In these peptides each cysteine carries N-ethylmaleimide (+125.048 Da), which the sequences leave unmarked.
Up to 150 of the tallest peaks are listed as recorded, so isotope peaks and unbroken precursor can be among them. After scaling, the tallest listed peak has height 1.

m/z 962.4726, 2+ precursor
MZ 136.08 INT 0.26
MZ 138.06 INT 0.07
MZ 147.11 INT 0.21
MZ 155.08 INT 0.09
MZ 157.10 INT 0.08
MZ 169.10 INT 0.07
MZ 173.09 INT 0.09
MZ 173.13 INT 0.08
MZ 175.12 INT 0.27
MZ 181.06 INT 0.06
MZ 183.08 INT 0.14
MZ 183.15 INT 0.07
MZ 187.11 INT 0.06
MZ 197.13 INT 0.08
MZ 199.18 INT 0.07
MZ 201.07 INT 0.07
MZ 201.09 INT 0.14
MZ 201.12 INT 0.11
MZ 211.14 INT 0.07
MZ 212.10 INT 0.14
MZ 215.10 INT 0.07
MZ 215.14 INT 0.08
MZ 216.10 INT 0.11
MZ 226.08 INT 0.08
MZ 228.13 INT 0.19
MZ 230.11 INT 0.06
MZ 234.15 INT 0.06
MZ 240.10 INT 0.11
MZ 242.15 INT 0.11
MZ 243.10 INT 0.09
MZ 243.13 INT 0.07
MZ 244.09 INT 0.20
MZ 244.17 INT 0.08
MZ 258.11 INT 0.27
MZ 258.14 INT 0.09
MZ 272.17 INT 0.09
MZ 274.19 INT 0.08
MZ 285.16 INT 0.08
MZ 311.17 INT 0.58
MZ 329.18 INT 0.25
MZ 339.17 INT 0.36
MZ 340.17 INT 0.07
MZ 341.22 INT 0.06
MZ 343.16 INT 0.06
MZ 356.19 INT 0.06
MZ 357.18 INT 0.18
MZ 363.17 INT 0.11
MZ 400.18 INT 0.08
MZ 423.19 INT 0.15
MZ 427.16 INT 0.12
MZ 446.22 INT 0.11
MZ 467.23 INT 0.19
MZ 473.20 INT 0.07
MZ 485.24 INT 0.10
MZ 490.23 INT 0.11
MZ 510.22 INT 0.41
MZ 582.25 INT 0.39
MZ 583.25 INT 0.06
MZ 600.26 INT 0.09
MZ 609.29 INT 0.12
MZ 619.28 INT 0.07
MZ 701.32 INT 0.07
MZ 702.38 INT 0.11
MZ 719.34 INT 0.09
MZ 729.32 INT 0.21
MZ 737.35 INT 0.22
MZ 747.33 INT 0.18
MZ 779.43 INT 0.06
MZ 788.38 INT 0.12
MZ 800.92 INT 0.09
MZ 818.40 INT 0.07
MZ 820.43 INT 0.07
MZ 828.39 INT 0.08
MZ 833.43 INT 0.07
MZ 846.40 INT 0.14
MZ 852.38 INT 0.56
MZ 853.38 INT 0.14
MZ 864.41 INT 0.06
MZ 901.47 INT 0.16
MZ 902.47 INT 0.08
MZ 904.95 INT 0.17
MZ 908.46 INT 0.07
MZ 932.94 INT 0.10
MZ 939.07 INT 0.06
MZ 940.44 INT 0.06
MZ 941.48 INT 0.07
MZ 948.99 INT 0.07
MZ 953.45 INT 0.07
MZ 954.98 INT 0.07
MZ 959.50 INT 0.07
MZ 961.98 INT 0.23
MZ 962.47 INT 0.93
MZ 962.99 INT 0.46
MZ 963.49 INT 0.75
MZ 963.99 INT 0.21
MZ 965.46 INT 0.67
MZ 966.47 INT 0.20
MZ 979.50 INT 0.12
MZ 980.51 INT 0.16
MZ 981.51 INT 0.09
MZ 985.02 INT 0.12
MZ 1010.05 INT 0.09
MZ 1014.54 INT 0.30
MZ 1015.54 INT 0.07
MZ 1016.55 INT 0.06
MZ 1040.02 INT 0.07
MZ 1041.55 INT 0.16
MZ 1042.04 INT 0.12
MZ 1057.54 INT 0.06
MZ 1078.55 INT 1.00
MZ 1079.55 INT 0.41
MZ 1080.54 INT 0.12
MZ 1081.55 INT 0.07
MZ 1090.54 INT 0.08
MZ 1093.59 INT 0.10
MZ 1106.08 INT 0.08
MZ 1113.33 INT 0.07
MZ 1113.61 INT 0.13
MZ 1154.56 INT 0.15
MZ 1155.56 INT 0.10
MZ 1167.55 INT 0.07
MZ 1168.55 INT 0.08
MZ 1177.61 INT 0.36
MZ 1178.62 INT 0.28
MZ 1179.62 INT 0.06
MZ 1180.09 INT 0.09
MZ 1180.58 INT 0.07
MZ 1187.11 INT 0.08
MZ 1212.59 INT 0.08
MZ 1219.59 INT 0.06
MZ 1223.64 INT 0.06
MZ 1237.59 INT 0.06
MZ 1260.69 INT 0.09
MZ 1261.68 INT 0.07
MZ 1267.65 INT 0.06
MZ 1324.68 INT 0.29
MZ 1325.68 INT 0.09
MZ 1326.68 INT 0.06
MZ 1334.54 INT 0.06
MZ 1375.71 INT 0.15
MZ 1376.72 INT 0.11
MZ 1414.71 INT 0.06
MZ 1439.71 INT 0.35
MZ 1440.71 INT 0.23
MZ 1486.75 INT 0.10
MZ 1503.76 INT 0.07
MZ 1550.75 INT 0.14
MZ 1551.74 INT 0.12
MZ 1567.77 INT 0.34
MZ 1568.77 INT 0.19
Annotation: 147.11 y1+ +K; 423.19 y3+ +M(+15.99)E; 510.22 y4+ +S; 609.29 y5+ +V; 737.35 y6+ +Q; 852.38 y7+ +D; 965.46 y8+ +L; 1078.55 y9+ +L; 1177.61 y10+ +V; 1324.68 y11+ +F; 1439.71 y12+ +D; 1567.77 y13+ +Q; 201.09 b2+ +EA; 258.11 b3+ +G; 357.18 b4+ +V; 485.24 b5+ +Q; 600.26 b6+ +D; 747.33 b7+ +F; 846.40 b8+ +V; 258.14 y2-H2O+; 446.22 y4-CH4SO+; 719.34 y6-H2O+; 788.38 y7-CH4SO+; 901.47 y8-CH4SO+; 1014.54 y9-CH4SO+; 1113.61 y10-CH4SO+; 1260.69 y11-CH4SO+; 1375.71 y12-CH4SO+; 1503.76 y13-CH4SO+; 1550.75 y13-NH3+; 183.08 b2-H2O+; 240.10 b3-H2O+; 339.17 b4-H2O+; 467.23 b5-H2O+; 582.25 b6-H2O+; 729.32 b7-H2O+; 828.39 b8-H2O+; 941.48 b9-H2O+; 173.09 a2+; 230.11 a3+; 329.18 a4+; 818.40 a8+; 962.47 precursor++; 157.10 int. GV; 169.10 int. VS-H2O; 187.11 int. VS; 216.10 int. QD-CO; 228.13 int. VQ; 244.09 int. QD; 285.16 int. GVQ; 343.16 int. VQD; 356.19 int. AGVQ; 400.18 int. GVQD; 490.23 int. VQDF; 340.17 b4-H2O+ M+1; 583.25 b6-H2O+ M+1; 853.38 y7+ M+1; 902.47 y8-CH4SO+ M+1; 966.47 y8+ M+1; 1015.54 y9-CH4SO+ M+1; 1016.55 y9-CH4SO+ M+2; 1079.55 y9+ M+1; 1178.62 y10+ M+1; 1179.62 y10+ M+2; 1261.68 y11-CH4SO+ M+1; 1325.68 y11+ M+1; 1326.68 y11+ M+2; 1376.72 y12-CH4SO+ M+1; 1440.71 y12+ M+1; 1551.74 y13-NH3+ M+1; 1568.77 y13+ M+1
Best hit: EAGVQDFVLLDQVSM(+15.99)EK (confidence 99%)
Modified residues: oxidation on M15
Calculated mass: 1922.9295 Da
Explained intensity: 61%
Cleavages seen: 14 of 16
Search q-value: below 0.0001
Protein match: Unconventional myosin ID (Myo31DF, Q23978)
Location: 6-22
Taxon: Drosophila melanogaster
Order not fixed by the main ion series: E1-A2, M15-E16

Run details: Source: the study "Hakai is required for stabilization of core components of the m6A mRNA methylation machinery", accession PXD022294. Derived from Drosophila melanogaster. Sample details: strain: S2R+; material: cells; genotype: control knockdown (lacZ dsRNA). Enzymatic digestion was performed using trypsin. Fragment spectra were generated by HCD and measured on Q Exactive Plus.